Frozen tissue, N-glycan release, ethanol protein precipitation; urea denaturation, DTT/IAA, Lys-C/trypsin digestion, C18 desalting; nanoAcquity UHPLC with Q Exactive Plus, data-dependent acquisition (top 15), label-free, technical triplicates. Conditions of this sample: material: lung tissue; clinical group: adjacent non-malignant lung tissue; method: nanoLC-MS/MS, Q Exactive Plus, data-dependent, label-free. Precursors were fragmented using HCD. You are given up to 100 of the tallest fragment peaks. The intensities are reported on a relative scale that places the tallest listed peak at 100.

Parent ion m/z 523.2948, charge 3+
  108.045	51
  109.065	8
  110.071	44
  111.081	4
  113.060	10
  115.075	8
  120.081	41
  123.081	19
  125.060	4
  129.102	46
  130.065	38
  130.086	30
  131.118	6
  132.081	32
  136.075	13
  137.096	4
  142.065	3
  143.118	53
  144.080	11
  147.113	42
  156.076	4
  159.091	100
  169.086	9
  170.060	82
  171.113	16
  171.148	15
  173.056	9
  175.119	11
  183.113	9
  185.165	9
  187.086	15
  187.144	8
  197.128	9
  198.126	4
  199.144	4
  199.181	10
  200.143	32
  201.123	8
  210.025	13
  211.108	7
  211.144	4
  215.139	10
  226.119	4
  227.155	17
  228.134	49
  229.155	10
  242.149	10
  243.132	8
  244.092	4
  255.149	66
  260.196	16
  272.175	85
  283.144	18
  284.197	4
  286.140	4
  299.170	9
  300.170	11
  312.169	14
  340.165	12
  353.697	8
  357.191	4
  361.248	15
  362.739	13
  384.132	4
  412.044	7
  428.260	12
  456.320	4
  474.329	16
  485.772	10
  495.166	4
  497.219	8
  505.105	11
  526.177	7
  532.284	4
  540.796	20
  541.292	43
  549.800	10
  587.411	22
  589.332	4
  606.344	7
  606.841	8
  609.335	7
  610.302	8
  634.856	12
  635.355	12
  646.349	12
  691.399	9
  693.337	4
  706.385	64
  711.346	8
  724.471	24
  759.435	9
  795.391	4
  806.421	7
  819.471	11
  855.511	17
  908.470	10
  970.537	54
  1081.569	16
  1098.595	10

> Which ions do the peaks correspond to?
y1 147.113 | y2 260.196 | y3 361.248 | y4 474.329 | y5 587.411 | y6 724.471 | y6^2 362.739 | y7 855.511 | y7^2 428.260 | y8 970.537 | y8^2 485.772 | y9 1098.595 | y9^2 549.800 | y10^2 606.344 | y11^2 634.856 | y12^2 691.399 | b2 300.170 | b3 357.191 | y1-18 129.102 | y1-17 130.086 | y4-18 456.320 | y4-17^2 229.155 | y9-17 1081.569 | y9-18^2 540.796 | y9-17^2 541.292 | a2 272.175 | int(LGL) 284.197 | int(GLQ) 299.170 | int(N[Deamidated]MH) 384.132 | int(N[Deamidated]MHL) 497.219 | imm H 110.071 | imm W 159.091 | y10^2 M+1 606.841 | y11^2 M+1 635.355

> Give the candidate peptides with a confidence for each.
1. WLGLQN[Deamidated]MHLLTLK 99%

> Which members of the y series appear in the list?
y1, y2, y3, y4, y5, y6, y7, y8, y9, y10, y11 and y12.

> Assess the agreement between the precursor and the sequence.
Expected m/z 523.2937; deviation +2.1 ppm.